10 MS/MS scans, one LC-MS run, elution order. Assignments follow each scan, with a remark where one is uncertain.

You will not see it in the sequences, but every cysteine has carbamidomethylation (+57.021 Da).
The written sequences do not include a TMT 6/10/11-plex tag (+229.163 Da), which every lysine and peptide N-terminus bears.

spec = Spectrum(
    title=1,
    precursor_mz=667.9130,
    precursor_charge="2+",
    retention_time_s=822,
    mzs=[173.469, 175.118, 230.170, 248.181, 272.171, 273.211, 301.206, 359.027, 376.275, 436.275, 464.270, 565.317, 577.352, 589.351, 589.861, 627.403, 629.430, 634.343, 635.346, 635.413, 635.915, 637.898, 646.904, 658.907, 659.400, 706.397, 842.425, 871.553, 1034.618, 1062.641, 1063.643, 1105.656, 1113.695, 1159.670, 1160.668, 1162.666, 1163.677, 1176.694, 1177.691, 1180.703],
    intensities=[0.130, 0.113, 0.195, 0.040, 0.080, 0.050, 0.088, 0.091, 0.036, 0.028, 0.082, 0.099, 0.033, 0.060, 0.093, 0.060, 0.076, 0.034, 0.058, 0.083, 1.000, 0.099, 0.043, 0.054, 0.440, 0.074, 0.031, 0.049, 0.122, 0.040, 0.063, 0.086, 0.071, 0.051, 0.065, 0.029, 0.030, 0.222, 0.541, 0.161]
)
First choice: AYLEKPR
Match confidence: 99%
Molecular formula: C56[13C]8H105N13[15N]2O15 | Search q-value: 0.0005 | Residues whose order the peaks leave open: none
Ion assignments:
ion	m/z
y1	175.118
whole tag	230.170
y2	272.171
a1	273.211
b1	301.206
y5^2+	436.275
b2	464.270
b3	577.352
y3	629.430
precursor-H2O^2+	658.907
precursor-NH3^2+	659.400
b4	706.397
y5	871.553
y6	1034.618
b5	1063.643

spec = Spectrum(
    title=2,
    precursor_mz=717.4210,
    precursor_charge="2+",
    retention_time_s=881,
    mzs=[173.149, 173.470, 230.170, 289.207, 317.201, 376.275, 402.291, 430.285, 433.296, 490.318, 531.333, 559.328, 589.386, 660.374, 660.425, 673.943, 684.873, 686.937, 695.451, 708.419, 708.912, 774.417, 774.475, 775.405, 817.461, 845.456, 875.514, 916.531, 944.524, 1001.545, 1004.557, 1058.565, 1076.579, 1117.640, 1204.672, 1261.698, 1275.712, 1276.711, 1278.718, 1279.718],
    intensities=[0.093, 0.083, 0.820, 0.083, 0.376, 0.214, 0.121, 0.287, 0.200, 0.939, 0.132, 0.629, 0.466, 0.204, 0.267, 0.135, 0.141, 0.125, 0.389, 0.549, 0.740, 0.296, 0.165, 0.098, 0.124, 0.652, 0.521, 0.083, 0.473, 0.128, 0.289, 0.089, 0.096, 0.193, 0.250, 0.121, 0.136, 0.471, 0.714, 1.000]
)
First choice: SLETNAVGGK
Match confidence: 99%
Molecular formula: C56[13C]8H110N14[15N]2O20 | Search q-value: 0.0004 | Residues whose order the peaks leave open: none
Ion assignments:
ion	m/z
whole tag	230.170
a1	289.207
b1	317.201
y1	376.275
a2	402.291
b2	430.285
y2	433.296
y3	490.318
a3	531.333
b3	559.328
y4	589.386
b4	660.374
y5	660.425
precursor-H2O^2+	708.419
precursor-NH3^2+	708.912
b5	774.417
a6	817.461
b6	845.456
y7	875.514
a7	916.531
b7	944.524
b8	1001.545
y8	1004.557
b9	1058.565
y9	1117.640

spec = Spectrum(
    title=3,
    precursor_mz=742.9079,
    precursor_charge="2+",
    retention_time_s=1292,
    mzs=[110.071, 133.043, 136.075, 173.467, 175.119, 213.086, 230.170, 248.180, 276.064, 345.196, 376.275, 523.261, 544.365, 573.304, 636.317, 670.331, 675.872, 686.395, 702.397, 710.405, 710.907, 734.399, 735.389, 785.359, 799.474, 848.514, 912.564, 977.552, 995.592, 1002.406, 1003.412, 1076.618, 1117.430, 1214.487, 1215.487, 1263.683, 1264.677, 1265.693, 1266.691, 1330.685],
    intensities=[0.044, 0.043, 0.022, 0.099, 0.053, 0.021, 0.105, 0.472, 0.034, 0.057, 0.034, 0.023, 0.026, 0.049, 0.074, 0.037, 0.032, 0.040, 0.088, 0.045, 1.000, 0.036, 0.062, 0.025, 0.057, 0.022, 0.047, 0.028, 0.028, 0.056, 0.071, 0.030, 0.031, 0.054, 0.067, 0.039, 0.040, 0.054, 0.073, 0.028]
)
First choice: DVELLLM(ox)HNR
Match confidence: 90%
Molecular formula: C61[13C]4H110N17[15N]O19S | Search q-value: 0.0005 | Residues whose order the peaks leave open: V2-E3, M7-N9
Ion assignments:
ion	m/z
Imm-H	110.071
y1	175.119
whole tag	230.170
b1	345.196
b3	573.304
b4	686.395
precursor-CH4SO^2+	710.907
precursor-NH3^2+	734.399
b5	799.474
b6	912.564
y8-CH4SO	977.552
b7-CH4SO	995.592
y9-CH4SO	1076.618

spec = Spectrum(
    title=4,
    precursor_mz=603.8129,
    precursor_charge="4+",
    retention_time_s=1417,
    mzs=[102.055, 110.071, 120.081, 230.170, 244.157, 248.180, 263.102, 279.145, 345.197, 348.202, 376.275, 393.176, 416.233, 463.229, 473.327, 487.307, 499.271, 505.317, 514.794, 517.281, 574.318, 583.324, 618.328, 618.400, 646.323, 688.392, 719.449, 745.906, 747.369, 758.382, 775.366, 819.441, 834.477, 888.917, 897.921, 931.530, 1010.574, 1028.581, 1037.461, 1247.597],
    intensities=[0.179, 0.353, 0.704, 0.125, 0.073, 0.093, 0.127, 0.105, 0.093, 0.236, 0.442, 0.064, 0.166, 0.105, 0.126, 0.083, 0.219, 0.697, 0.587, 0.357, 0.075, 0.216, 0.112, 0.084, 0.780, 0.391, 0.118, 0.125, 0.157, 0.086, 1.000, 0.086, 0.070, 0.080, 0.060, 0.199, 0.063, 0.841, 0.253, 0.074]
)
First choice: DATEEFDPIHPPDTLEK
Match confidence: 99%
Molecular formula: C102[13C]8H168N22[15N]2O36 | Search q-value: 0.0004 | Residues whose order the peaks leave open: P8-I9
Ion assignments:
ion	m/z
Imm-E	102.055
Imm-H	110.071
Imm-F	120.081
whole tag	230.170
y2-H2O^2+	244.157
int(FD)	263.102
b1	345.197
int(PIH)	348.202
y1	376.275
b2	416.233
int(DPIH)	463.229
y2-H2O	487.307
b3-H2O	499.271
y2	505.317
y7^2+	514.794
b3	517.281
y8-H2O^2+	574.318
y8^2+	583.324
a4	618.328
y3	618.400
b4	646.323
y10^2+	688.392
y4	719.449
y11^2+	745.906
a5	747.369
b5	775.366
y12^2+	819.441
y5	834.477
b14-H2O^2+	888.917
b14^2+	897.921
y6	931.530
y7-H2O	1010.574
y7	1028.581
b7	1037.461
b9	1247.597

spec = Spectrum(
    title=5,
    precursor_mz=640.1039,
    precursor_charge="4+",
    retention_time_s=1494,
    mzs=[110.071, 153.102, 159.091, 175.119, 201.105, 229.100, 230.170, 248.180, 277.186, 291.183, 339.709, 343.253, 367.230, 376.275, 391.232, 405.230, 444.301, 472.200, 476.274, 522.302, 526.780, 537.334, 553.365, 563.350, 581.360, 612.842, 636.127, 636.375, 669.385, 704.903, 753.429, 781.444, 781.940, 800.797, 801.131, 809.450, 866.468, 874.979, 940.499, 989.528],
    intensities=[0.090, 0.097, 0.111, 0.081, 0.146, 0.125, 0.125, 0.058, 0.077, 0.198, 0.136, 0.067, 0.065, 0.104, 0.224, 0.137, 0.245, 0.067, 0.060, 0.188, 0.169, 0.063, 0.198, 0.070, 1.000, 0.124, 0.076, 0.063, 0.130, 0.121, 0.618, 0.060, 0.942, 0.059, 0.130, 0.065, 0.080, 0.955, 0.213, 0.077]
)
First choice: LTHPMWGPALTEKDYLAR
Match confidence: 99%
Molecular formula: C112[13C]8H187N27[15N]2O30S | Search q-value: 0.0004 | Residues whose order the peaks leave open: T11-D14, Y15-A17
Ion assignments:
ion	m/z
Imm-H	110.071
Imm-W	159.091
y1	175.119
int(PM-CO)	201.105
int(PM)	229.100
whole tag	230.170
b3^2+	291.183
b4^2+	339.709
b1	343.253
b5^2+	405.230
b2	444.301
int(PMWG)	472.200
y4	522.302
b7^2+	526.780
a3	553.365
b3-H2O	563.350
b3	581.360
y8^2+	612.842
y9^2+	669.385
y10^2+	704.903
y11^2+	753.429
y12^2+	781.940
b5	809.450
y13-NH3^2+	866.468
y13^2+	874.979
y14^2+	940.499

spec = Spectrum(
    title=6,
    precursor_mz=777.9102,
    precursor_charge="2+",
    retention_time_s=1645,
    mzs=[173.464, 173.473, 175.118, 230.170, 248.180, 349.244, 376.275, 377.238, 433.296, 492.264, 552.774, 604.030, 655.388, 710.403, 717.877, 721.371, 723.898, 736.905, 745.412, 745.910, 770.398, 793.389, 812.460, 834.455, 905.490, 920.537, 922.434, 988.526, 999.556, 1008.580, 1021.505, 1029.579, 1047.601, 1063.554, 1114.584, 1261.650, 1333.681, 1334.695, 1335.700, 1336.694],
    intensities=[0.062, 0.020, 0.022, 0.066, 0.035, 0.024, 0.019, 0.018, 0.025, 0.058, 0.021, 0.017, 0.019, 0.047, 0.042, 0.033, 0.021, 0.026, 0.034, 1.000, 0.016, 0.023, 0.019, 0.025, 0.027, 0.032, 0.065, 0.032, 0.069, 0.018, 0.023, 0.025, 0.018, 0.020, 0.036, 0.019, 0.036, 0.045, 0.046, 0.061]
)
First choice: FDTGALAM(ox)ITGGR
Match confidence: 90%
Molecular formula: C64[13C]4H112N17[15N]O21S | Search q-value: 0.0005 | Residues whose order the peaks leave open: T3-A5, M8-G12
Ion assignments:
ion	m/z
y1	175.118
whole tag	230.170
a1	349.244
b1	377.238
b2	492.264
b5	721.371
precursor-CH4SO^2+	745.910
b6	834.455
b7	905.490
b8-CH4SO	988.526
y11-CH4SO	999.556
y11	1063.554
y12-CH4SO	1114.584

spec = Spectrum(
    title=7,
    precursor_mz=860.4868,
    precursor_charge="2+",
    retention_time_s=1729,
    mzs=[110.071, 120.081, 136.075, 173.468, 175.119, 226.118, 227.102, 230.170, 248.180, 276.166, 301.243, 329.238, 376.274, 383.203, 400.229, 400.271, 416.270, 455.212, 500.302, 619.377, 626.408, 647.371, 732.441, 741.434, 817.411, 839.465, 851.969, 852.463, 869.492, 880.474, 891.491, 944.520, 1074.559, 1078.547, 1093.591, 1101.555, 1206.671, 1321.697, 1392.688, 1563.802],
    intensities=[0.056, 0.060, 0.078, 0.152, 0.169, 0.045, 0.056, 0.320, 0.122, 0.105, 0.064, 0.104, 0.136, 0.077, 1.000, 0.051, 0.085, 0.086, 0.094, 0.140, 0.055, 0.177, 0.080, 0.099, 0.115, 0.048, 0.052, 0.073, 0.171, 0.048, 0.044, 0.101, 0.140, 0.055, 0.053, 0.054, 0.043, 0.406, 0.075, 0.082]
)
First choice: NGLTDEAVAMLK
Match confidence: 60%
Ion assignments:
ion	m/z
whole tag	230.170
y1	376.274
precursor-NH3^2+	851.969
y9	1206.671
Probably co-isolated: VGNFPFTTIDPQR (2+, m/z 860.97): y1 175.119, y3 400.229, b3 500.302, b4 647.371, b6 891.491, y9 1074.559, b8 1093.591, b10 1321.697, y12 1392.688

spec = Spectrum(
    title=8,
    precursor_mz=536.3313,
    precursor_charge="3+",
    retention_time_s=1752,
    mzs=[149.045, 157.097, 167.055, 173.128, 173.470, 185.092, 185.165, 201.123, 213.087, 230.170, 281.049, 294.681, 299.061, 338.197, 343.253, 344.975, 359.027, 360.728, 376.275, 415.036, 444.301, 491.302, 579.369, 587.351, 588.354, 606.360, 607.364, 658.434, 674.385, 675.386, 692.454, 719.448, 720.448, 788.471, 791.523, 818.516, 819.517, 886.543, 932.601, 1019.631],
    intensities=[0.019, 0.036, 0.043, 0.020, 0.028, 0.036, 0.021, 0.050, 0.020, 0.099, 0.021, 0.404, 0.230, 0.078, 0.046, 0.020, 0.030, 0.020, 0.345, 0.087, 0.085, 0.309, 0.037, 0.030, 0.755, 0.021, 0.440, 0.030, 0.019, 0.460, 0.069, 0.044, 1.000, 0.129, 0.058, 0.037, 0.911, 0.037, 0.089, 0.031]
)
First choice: LTYLVISPDK
Match confidence: 99%
Molecular formula: C70[13C]8H129N13[15N]2O20 | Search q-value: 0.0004 | Residues whose order the peaks leave open: none
Ion assignments:
ion	m/z
int(SP-CO)	157.097
int(IS-CO)	173.128
int(SP)	185.092
int(IS)	201.123
int(PD)	213.087
whole tag	230.170
y3^2+	294.681
y4^2+	338.197
b1	343.253
y1	376.275
b2	444.301
y2	491.302
a3	579.369
y3	588.354
b3	607.364
y4	675.386
a4	692.454
b4	720.448
y5	788.471
a5	791.523
b5	819.517
b6	932.601
b7	1019.631

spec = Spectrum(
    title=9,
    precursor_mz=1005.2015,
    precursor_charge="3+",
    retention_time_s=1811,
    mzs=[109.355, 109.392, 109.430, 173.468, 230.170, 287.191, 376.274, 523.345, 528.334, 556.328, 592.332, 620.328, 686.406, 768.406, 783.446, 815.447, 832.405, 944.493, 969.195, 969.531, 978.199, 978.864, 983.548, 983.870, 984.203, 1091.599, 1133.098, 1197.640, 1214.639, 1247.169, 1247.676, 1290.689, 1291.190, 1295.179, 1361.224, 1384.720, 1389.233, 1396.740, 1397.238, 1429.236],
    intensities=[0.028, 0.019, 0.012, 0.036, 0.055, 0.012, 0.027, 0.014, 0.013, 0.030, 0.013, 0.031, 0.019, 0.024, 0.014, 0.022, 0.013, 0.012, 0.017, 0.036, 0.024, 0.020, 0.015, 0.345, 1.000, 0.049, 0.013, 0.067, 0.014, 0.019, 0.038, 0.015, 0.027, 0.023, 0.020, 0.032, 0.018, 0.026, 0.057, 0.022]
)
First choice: GM(ox)SVPDSASLLLGRPLTEEEYFK
Match confidence: 90%
Molecular formula: C129[13C]8H219N29[15N]2O42S | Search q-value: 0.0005 | Residues whose order the peaks leave open: P5-D6, S7-R14, P15-E18
Ion assignments:
ion	m/z
whole tag	230.170
b1	287.191
y1	376.274
y2	523.345
b4-CH4SO	556.328
a4	592.332
b4	620.328
y3	686.406
b6-CH4SO	768.406
y4	815.447
b6	832.405
y5	944.493
precursor-CH4SO^3+	983.870
precursor-CH4SO^3+ isotope	984.203
y17^2+	1091.599
y19^2+	1197.640
y20^2+	1247.169
y20^2+ isotope	1247.676
y21^2+	1290.689
y21^2+ isotope	1291.190
y9	1384.720

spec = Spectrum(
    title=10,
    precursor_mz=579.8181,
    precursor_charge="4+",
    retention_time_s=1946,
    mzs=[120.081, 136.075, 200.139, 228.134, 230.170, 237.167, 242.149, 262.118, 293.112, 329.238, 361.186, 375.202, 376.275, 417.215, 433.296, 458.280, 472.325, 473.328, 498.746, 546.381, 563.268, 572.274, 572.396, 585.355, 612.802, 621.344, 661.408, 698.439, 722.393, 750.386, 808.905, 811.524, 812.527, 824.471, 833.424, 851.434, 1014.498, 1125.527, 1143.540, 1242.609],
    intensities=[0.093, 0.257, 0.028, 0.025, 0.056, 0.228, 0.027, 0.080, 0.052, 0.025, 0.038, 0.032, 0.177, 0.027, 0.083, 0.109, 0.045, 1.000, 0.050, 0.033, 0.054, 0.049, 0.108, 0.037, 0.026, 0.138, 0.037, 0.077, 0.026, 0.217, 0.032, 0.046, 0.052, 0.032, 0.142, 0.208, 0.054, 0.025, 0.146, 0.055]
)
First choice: VEYETYEVFNLQVPK
Match confidence: 99%
Molecular formula: C103[13C]8H168N20[15N]2O31 | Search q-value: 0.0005 | Residues whose order the peaks leave open: F9-Q12
Ion assignments:
ion	m/z
Imm-F	120.081
Imm-Y	136.075
int(NL-CO)	200.139
int(NL)	228.134
whole tag	230.170
y2^2+	237.167
int(LQ)	242.149
int(FN)	262.118
int(EY)	293.112
b1	329.238
int(VFN)	361.186
int(FNL)	375.202
y1	376.275
b2	458.280
y2	473.328
y3	572.396
b3	621.344
a4	722.393
b4	750.386
b5-H2O	833.424
b5	851.434
b6	1014.498
b7-H2O	1125.527
b7	1143.540
b8	1242.609

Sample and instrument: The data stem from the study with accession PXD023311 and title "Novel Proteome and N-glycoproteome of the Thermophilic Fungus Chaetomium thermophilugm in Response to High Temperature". The sample derives from Thermochaetoides thermophila. Recorded for this sample: strain: CGMCC 3.17990; material: mycelium; medium: CCM medium; time: 3 days growth; temperature: 30, 50 and 55 °C mixed in one TMT set; fraction: 2. Digestion enzyme: trypsin. The peptide ions were fragmented by HCD; the mass spectrometer was Q Exactive Plus.